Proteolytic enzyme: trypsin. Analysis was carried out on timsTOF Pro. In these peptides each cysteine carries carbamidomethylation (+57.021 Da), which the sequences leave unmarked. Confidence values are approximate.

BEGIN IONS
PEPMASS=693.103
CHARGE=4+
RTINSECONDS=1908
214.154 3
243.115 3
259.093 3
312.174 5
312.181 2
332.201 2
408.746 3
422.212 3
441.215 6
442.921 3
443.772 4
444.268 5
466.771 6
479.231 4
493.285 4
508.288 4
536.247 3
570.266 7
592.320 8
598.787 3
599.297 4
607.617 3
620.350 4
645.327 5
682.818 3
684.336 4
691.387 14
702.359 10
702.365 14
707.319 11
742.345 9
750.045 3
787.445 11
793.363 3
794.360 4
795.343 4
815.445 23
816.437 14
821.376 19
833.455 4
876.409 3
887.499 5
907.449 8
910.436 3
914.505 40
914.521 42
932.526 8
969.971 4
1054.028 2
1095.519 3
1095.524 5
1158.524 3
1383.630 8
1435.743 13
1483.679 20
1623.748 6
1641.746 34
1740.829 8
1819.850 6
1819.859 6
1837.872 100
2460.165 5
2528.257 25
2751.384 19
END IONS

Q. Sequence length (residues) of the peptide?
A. A total of 27 residues.

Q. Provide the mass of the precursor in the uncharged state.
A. 2768.383 Da [(m/z − 1.00728) × 4].

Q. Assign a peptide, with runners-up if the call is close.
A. QIAGGVHGLVPVGTTGETSTLSHEEHR
Assignment confidence: 99%

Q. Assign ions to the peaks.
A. a2 (214.15); int(EE) (259.09); y2 (312.18); y3 (441.22); b10^2 (466.77); b6-18 (508.29); y4 (570.27); y10^2 (598.79); y12-18^2 (682.82); b8-18 (702.37); y5 (707.32); y13^2 (742.35); y6 (794.36); b9-18 (815.45); b9-17 (816.44); y15^2 (821.38); b9 (833.46); y7 (907.45); y17-18^2 (910.44); b10-18 (914.52); b10 (932.53); y20^2 (1054.03); y9 (1095.52); y13 (1483.68); y15-18 (1623.75); y15 (1641.75); y16 (1740.83); y17-18 (1819.86); y17 (1837.87); y25 (2528.26)

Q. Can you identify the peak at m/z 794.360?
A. The m/z 794.360 peak is y6, meaning the last 6 residues (SHEEHR), charge 1+.

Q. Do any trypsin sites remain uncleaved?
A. Missed sites: 0.

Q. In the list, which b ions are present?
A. b9 and b10.